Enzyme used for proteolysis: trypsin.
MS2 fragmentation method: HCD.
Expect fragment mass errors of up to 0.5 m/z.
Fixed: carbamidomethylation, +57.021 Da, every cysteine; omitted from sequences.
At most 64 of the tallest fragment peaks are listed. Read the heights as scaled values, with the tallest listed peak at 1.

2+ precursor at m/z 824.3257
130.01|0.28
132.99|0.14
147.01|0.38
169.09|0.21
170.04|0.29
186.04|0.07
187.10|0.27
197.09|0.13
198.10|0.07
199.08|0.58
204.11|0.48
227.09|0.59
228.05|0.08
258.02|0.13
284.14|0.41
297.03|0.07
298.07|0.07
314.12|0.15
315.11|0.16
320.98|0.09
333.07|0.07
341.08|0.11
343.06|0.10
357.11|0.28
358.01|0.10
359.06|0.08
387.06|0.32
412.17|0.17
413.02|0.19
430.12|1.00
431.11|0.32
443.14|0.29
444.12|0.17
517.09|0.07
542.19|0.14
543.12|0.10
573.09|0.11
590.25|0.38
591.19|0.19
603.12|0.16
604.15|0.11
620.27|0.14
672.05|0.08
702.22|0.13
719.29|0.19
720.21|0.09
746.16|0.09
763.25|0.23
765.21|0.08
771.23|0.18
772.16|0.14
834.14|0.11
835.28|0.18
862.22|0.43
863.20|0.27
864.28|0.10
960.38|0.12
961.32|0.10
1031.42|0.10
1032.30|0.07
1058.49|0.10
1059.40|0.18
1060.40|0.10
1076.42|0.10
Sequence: VPTDECCPVCPEGQ - very strong
Elemental formula: C65H102N18O26S3; Theoretical neutral mass: 1646.6375 Da; Precursor mass error: -0.4 ppm; Bonds covered: 10 of 13; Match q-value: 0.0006; Neutral mass: 1646.637 Da; Peptide ends: one end was not made by the enzyme
Peak annotations: 130.01 -> y1-NH3; 147.01 -> y1; 169.09 -> a2; 186.04 -> y2-H2O; 197.09 -> b2; 204.11 -> y2; 298.07 -> b3; 315.11 -> y3-H2O; 333.07 -> y3; 412.17 -> y4-H2O; 413.02 -> b4 or y4-NH3; 430.12 -> y4; 431.11 -> y4 13C; 542.19 -> b5; 590.25 -> y5; 591.19 -> y5 13C; 702.22 -> b6; 862.22 -> b7; 863.20 -> b7 13C; 1058.49 -> b9